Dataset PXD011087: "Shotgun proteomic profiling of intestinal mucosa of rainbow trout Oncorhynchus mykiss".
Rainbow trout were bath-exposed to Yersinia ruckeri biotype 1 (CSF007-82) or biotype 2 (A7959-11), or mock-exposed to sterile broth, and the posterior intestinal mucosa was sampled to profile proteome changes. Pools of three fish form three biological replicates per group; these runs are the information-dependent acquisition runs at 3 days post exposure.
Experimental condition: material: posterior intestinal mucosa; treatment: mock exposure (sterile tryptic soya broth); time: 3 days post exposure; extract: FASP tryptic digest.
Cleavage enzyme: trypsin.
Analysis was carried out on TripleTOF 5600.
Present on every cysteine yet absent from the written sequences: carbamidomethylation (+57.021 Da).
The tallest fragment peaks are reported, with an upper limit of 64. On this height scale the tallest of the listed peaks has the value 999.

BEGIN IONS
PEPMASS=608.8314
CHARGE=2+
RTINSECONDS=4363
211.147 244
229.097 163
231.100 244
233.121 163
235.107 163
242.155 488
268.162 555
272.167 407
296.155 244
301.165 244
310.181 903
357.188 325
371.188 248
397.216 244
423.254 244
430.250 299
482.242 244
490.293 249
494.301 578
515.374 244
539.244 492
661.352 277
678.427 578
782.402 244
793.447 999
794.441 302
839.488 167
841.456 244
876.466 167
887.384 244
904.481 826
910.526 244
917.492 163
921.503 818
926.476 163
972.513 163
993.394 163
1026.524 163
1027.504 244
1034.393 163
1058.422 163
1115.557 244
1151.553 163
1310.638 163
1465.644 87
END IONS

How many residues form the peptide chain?
11 residues in total.

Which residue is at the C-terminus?
Lysine [K].

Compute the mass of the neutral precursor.
Taking the proton mass 1.00728 off the m/z and then multiplying by 2 gives 1215.648 Da.

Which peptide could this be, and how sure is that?
(-17.03)-QALQDALALYK (99%)

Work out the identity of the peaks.
310.181,y2 +YK
423.254,y3 +L
494.301,y4 +A
678.427,y6 +AL
793.447,y7 +D
921.503,y8 +Q
296.155,b3 +(-17.03)-QAL
539.244,b5 +QD
904.481,y8-NH3
268.162,a3